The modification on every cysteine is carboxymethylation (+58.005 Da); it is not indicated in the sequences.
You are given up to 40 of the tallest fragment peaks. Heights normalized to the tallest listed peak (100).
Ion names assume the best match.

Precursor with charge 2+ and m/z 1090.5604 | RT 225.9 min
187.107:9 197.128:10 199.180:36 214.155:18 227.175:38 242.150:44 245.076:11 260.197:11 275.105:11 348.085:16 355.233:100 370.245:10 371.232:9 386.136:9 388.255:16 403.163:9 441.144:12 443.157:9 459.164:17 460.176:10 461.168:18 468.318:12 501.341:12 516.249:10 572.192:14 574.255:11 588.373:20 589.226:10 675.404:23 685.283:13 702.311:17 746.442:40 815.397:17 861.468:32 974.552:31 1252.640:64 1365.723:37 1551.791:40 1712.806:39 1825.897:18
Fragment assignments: 260.197 is y2 +LK, 388.255 is y3 +Q, 501.341 is y4 +L, 588.373 is y5 +S, 675.404 is y6 +S, 746.442 is y7 +A, 861.468 is y8 +D, 974.552 is y9 +L, 1252.640 is y11 +YD, 1365.723 is y12 +L, 1551.791 is y14 +GE, 1712.806 is y15 +C, 1825.897 is y16 +L, 227.175 is b2 +IL, 355.233 is b3 +Q, 468.318 is b4 +L, 815.397 is b7 +CGE, 370.245 is y3-H2O, 371.232 is y3-NH3, 199.180 is a2, 214.155 is internal LQ-CO, 242.150 is internal LQ, 275.105 is internal LC, 348.085 is internal CGE, 403.163 is internal QLC, 461.168 is internal LCGE, 516.249 is internal LQLC
Putative peptide: ILQLCGELYDLDASSLQLK
Assignment confidence: 99%
PTMs: only the fixed ones
Elemental formula: C96H158N22O33S
Theoretical neutral mass: 2179.1082 Da
Cleavages seen: 14 of 18
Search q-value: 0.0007
Source protein: Phosphodiesterase (PDE2A, A0A2R8MVS0)
Protein's organism: Callithrix jacchus
Measured neutral mass: 2179.106 Da
Residues whose order the peaks leave open: G6-E7, Y9-D10, L18-K19

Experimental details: Species in the dataset: Callithrix jacchus and Mus musculus. Recorded for this sample: health: normal; time: adult; extract: postsynaptic density fraction. Digestion: trypsin. Instrument: Q Exactive HF-X; fragmentation: HCD.